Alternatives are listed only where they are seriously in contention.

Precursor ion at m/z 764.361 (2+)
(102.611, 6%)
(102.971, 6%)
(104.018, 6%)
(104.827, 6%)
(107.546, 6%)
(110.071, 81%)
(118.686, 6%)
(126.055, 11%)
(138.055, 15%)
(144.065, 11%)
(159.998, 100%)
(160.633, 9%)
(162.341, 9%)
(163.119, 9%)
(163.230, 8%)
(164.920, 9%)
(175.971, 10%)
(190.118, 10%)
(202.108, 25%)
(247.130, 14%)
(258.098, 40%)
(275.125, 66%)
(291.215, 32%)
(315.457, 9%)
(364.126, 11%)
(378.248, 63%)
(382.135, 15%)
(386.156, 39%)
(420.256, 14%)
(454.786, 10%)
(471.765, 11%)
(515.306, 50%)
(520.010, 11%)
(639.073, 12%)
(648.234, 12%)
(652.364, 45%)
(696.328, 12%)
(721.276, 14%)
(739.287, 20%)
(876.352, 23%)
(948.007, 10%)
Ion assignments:
y1 +K(+144.10) 291.215
y2 +S 378.248
y3 +H 515.306
y4 +H 652.364
b2 +HH 275.125
b5 +EDE 648.234
b7 +ID 876.352
b3-H2O 386.156
a2 247.130
internal HED-H2O 364.126
internal HED 382.135
imm H 110.071
Putative peptide: HHEDEIDHHSK(+144.10) (fairly high)
Modified residues: an iTRAQ 4-plex tag on K11
Calculated mass: 1526.6984 Da
Explained intensity: 52%
Backbone bonds with an ion: 6 of 10
Protein match: ATPase inhibitor, mitochondrial (Atp5if1, O35143)
Order not shown by the fragments: E3-E5, I6-D7

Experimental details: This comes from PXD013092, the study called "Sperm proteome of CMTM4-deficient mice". Source species: Mus musculus. Sample details: material: sperm; itraq mix: Cmtm4 knockout and wild type. Peptides were generated by digestion with trypsin. The mass spectrometer used for acquisition was Q Exactive.